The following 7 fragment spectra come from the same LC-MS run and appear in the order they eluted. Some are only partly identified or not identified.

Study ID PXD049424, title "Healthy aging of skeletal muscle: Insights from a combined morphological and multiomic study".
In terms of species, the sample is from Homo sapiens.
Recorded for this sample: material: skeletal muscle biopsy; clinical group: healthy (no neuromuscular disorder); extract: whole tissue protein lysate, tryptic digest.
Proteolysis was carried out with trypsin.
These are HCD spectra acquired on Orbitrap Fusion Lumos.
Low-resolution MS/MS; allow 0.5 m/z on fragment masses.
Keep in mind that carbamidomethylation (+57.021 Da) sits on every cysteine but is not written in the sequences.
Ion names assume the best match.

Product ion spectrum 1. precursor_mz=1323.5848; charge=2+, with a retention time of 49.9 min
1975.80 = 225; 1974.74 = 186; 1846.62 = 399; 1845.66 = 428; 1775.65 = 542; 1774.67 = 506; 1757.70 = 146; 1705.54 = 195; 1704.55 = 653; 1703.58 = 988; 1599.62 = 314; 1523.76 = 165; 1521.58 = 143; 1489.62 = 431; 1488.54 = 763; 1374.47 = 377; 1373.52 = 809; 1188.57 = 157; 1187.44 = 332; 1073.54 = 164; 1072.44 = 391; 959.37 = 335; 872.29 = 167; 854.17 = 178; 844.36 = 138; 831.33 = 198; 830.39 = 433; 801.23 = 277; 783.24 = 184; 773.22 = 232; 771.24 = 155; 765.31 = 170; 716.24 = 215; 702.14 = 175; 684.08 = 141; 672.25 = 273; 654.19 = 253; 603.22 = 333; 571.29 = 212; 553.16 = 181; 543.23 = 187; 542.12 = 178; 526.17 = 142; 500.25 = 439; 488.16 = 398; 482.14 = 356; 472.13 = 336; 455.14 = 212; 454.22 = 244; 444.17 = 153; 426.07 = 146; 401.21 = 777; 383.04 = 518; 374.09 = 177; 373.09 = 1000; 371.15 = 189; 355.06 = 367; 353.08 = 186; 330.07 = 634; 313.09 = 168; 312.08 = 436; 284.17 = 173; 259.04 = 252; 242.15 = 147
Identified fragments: 373.09 (y3 +PEK); 488.16 (y4 +D); 603.22 (y5 +D); 716.24 (y6 +L); 830.39 (y7 +N); 959.37 (y8 +E); 1072.44 (y9 +L); 1187.44 (y10 +D); 1373.52 (y12 +GE); 1488.54 (y13 +N(deam)); 1703.58 (y15 +SQ); 1774.67 (y16 +A); 1845.66 (y17 +A); 1974.74 (y18 +E); 259.04 (b2 +EE); 330.07 (b3 +A); 401.21 (b4 +A); 500.25 (b5 +V); 571.29 (b6 +A); 672.25 (b7 +T); 801.23 (b8 +E); 872.29 (b9 +A); 1599.62 (y14-NH3); 1757.70 (y16-NH3); 312.08 (b3-H2O); 383.04 (b4-H2O); 482.14 (b5-H2O); 553.16 (b6-H2O); 654.19 (b7-H2O); 783.24 (b8-H2O); 854.17 (b9-H2O); 472.13 (a5); 543.23 (a6); 773.22 (a8); 844.36 (a9); 374.09 (y3 M+1); 831.33 (y7 M+1); 1073.54 (y9 M+1); 1188.57 (y10 M+1); 1374.47 (y12 M+1); 1489.62 (y13 M+1); 1704.55 (y15 M+1); 1775.65 (y16 M+1); 1846.62 (y17 M+1); 1975.80 (y18 M+1)
Rank 1: EEAAVATEAASQN(deam)GEDLENLDDPEK
Probability correct: 90%

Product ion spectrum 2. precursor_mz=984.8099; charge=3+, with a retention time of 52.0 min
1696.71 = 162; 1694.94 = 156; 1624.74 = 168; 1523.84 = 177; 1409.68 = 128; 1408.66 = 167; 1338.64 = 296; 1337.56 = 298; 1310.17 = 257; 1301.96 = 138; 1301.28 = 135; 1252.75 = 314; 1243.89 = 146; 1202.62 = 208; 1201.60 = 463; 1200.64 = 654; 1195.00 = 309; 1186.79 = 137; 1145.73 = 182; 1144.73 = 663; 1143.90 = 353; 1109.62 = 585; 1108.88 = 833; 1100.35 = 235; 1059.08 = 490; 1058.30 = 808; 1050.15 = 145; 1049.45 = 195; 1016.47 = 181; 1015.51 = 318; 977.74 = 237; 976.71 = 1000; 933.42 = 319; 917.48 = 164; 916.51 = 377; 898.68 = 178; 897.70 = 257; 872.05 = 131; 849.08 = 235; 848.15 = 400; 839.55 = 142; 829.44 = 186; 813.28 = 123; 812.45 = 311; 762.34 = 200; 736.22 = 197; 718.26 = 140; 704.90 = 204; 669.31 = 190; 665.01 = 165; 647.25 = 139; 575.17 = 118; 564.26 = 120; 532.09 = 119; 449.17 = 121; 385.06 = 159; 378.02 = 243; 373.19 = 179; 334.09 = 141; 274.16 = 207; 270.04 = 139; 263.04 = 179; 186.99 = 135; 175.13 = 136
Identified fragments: 175.13 (y1 +R); 274.16 (y2 +V); 373.19 (y3 +V); 829.44 (y8); 916.51 (y9 +S); 1015.51 (y10 +V); 1200.64 (y12 +GQ); 1337.56 (y13 +H); 669.31 (y13 2+); 1408.66 (y14 +A); 704.90 (y14 2+); 1523.84 (y15 +N(deam)); 762.34 (y15 2+); 1624.74 (y16 +T); 848.15 (y17 2+ +A); 933.42 (y19 2+ +AV); 976.71 (y20 2+ +S); 1058.30 (y21 2+ +Y); 1108.88 (y22 2+ +T); 1144.73 (y23 2+ +A); 1195.00 (y24 2+ +T); 1252.75 (y25 2+ +D); 1310.17 (y26 2+ +D); 186.99 (b2 +AD); 334.09 (b3 +F); 449.17 (b4 +D); 564.26 (b5 +D); 736.22 (b7 +TA); 839.55 (y17-H2O 2+); 1301.28 (y26-H2O 2+); 647.25 (b6-H2O); 718.26 (b7-H2O); 665.01 (b6 or b13 2+); 812.45 (y8-NH3 or y16 2+); 917.48 (y9 M+1); 1016.47 (y10 M+1); 1201.60 (y12 M+1); 1338.64 (y13 M+1); 1409.68 (y14 M+1)
Rank 1: ADFDDTATYSAVATN(deam)AHGQVSTNAAVVVR
Probability correct: 90%
Other contenders: ADFDDTATYSAVATNAHGQVSTNAAVVVR via the M+1 peak, 5%

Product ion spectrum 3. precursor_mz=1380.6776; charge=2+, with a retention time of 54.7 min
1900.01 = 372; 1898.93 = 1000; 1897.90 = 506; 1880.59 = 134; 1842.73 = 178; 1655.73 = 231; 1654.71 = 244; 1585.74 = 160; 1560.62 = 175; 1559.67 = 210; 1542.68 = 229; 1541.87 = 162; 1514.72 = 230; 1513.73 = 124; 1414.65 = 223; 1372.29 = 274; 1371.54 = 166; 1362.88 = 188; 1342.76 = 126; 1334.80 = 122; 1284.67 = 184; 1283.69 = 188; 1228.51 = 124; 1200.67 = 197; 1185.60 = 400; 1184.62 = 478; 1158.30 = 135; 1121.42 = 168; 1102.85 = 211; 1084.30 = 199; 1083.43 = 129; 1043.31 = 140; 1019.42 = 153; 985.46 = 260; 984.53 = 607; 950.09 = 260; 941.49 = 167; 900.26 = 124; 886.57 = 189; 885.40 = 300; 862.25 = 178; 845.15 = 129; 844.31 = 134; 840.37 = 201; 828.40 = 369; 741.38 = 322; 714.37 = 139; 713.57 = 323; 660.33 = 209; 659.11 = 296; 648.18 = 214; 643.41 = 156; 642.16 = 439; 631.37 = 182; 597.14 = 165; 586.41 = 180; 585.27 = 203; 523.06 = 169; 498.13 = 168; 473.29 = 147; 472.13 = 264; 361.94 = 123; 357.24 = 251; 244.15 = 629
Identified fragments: 244.15 (y2 +PK); 357.24 (y3 +I); 472.13 (y4 +D); 585.27 (y5 +L); 713.57 (y6 +K); 828.40 (y7 +D); 885.40 (y8 +G); 984.53 (y9 +V); 1184.62 (y11 +TV); 1283.69 (y12 +V); 1513.73 (y14 +TE); 1897.90 (y18); 361.94 (b3 +CSN); 862.25 (b9); 659.11 (b7-NH3); 844.31 (b9-H2O); 1158.30 (b12-NH3); 1228.51 (b13-H2O); 648.18 (a7); 886.57 (y8 M+1); 985.46 (y9 M+1); 1185.60 (y11 M+1); 1284.67 (y12 M+1)
Rank 1: CSNSAGVGEPSEATEVTVVGDKLDIPK via the M+1 peak
Probability correct: 99%

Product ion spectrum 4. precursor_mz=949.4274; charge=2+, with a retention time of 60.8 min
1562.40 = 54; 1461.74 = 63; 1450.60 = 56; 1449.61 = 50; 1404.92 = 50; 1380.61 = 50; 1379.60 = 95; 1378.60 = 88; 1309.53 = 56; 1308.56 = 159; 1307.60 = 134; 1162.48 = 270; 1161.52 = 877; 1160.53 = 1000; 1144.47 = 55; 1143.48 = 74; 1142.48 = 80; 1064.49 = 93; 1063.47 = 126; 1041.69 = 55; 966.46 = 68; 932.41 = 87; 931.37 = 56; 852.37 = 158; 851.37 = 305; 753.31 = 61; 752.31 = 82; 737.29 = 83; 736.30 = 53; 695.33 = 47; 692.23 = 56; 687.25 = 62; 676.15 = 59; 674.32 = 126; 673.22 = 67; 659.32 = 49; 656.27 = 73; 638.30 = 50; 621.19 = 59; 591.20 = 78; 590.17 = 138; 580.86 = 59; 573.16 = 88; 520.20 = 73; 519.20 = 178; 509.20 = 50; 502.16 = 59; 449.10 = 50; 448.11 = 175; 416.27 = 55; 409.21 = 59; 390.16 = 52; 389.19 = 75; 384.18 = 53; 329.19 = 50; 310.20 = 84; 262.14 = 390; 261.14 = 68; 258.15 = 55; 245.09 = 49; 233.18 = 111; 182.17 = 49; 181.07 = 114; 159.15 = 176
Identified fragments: 310.20 (y2 +YK); 638.30 (y5 +NVD); 695.33 (y6 +G); 752.31 (y7 +G); 851.37 (y8 +V); 966.46 (y9 +D); 1063.47 (y10 +P); 1160.53 (y11 +P); 580.86 (y11 2+); 1307.60 (y12 +F); 1378.60 (y13 +A); 1449.61 (y14 +A); 262.14 (b2 +NM(ox)); 448.11 (b3 +W); 519.20 (b4 +A); 590.17 (b5 +A); 737.29 (b6 +F); 931.37 (b8 +PP); 621.19 (y5-NH3); 1142.48 (y11-H2O); 245.09 (b2-NH3); 502.16 (b4-NH3); 573.16 (b5-NH3); 159.15 (immonium W); 449.10 (b3 M+1); 520.20 (b4 M+1); 852.37 (y8 M+1); 1064.49 (y10 M+1); 1161.52 (y11 M+1); 1379.60 (y13 M+1); 1450.60 (y14 M+1)
Rank 1: NM(ox)WAAFPPDVGGNVDYK via the M+1 peak
Probability correct: 60%

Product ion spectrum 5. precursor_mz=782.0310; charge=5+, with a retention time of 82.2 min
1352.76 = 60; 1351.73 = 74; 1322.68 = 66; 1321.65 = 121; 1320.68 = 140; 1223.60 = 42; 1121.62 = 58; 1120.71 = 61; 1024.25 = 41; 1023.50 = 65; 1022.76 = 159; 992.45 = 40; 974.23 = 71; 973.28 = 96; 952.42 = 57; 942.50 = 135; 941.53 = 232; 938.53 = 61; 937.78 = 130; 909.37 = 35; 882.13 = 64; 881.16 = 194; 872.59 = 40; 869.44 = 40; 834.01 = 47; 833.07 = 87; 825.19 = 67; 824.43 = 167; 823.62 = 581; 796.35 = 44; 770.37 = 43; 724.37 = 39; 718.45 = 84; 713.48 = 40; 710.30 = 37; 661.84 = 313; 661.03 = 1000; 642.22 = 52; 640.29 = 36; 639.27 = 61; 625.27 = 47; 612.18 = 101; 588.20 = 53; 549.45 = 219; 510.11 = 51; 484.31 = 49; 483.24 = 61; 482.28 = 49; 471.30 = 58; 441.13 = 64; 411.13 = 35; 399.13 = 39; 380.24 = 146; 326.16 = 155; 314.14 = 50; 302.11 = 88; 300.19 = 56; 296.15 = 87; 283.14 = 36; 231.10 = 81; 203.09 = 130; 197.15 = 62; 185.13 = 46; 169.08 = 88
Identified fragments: 941.53 (y8); 471.30 (y8 2+); 1223.60 (y11 +PGK); 612.18 (y11 2+); 1320.68 (y12 +P); 661.03 (y12 2+); 718.45 (y13 2+ +D); 823.62 (y15 2+ +PI); 881.16 (y16 2+ +D); 937.78 (y17 2+ +L); 973.28 (y18 2+ +A); 1022.76 (y19 2+ +V); 1120.71 (y21 2+ +PV); 231.10 (b2 +VM); 302.11 (b3 +A); 642.22 (b6 +INL); 713.48 (b7 +A); 770.37 (b8 +G); 869.44 (b9 +V); 1351.73 (b14); 833.07 (b17 2+ +PSE); 625.27 (b6-NH3); 909.37 (b10-NH3); 203.09 (a2); 942.50 (y8 M+1); 1321.65 (y12 M+1); 1352.76 (b14 M+1)
Rank 1: VMAINLAGVGKPSLPSEPVVALDPIDPPGKPEVINITR via the M+2 peak
Probability correct: 90%

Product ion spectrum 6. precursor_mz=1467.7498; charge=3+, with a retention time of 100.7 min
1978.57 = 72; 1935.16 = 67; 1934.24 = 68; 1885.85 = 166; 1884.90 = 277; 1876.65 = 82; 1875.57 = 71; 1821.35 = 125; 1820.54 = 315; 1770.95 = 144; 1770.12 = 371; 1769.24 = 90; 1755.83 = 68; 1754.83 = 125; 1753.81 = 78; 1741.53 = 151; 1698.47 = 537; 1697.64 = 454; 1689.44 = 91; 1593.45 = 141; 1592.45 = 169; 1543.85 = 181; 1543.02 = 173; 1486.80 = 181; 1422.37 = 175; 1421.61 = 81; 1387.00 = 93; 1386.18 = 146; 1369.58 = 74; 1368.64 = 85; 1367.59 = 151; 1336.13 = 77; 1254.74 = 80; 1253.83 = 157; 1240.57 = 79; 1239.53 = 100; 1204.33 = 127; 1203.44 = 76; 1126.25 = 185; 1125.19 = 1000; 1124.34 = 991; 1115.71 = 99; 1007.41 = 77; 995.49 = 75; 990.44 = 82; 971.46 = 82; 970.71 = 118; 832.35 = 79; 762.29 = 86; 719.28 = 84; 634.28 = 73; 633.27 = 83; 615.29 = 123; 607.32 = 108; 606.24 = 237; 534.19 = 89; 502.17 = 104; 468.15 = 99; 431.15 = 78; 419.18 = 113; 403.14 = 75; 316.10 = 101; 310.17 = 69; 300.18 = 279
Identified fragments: 606.24 (y5); 719.28 (y6 +I); 832.35 (y7 +L); 995.49 (y8 +Y); 1124.34 (y9 +E); 1239.53 (y10 +D); 1367.59 (y11 +K); 1753.81 (y14 +SWI); 970.71 (y16 2+ +SV); 1203.44 (y21 2+); 1253.83 (y22 2+ +T); 1386.18 (y24 2+ +TY); 1421.61 (y25 2+ +A); 1769.24 (y32 2+); 300.18 (b3 +LAD); 534.19 (b5 +FS); 633.27 (b6 +V); 762.29 (b7 +E); 1007.41 (b10 +TGS); 1125.19 (b22 2+); 502.17 (y4-NH3); 615.29 (b6-H2O); 419.18 (a4); 607.32 (y5 M+1); 1240.57 (y10 M+1); 1368.64 (y11 M+1)
Rank 1: LADFSVETGSPIVLEATYTGTPPISVSWIKDEYLISQSER via the M+2 peak
Probability correct: 65%
Other contenders: LADFSVETGSPIVLEATYTGTPPISVSWIKDEYLISQ(deam)SER via the M+1 peak, 25%

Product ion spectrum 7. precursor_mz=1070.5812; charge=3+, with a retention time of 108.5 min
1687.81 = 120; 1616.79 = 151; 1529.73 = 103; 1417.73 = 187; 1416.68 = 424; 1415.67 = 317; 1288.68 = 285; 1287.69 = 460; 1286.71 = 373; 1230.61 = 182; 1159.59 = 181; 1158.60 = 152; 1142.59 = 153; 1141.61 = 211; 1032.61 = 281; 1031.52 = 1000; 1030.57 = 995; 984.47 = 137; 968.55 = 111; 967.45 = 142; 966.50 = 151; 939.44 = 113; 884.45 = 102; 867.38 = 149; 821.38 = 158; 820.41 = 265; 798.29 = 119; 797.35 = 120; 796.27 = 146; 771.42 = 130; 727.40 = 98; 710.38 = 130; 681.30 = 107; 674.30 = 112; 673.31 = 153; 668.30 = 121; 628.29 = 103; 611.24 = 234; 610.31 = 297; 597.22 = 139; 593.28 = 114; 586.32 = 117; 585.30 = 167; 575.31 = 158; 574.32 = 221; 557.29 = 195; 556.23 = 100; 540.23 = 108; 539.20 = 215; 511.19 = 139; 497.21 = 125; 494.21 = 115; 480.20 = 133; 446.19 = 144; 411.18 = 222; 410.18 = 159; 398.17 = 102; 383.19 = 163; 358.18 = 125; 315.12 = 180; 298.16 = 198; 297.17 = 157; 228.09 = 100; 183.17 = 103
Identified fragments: 446.19 (y3 +WLK); 574.32 (y4 +Q); 673.31 (y5 +V); 820.41 (y6 +F); 1030.57 (y8 +PI); 1159.59 (y9 +Q(deam)); 1230.61 (y10 +A); 1287.69 (y11 +G); 1416.68 (y12 +E); 1529.73 (y13 +I); 1616.79 (y14 +S); 1687.81 (y15 +A); 228.09 (b2 +LN); 315.12 (b3 +S); 628.29 (b6 +LTV); 727.40 (b7 +V); 984.47 (b10 +AGE); 556.23 (y4-H2O); 557.29 (y4-NH3); 1141.61 (y9-H2O); 297.17 (b3-H2O); 298.16 (b3-NH3); 410.18 (b4-H2O); 511.19 (b5-H2O); 610.31 (b6-H2O); 710.38 (b7-NH3); 966.50 (b10-H2O); 411.18 (b4-NH3 or y6 2+); 821.38 (y6 M+1); 1288.68 (y11 M+1); 1417.73 (y12 M+1)
Rank 1: LNSLTVVAGEPAELQASIEGAQ(deam)PIFVQWLK
Probability correct: 50%
Other contenders: LNSLTVVAGEPAELQASIEGAQPIFVQ(deam)WLK, 25%; LNSLTVVAGEPAELQASIEGAQPIFVQWLK via the M+1 peak, 5%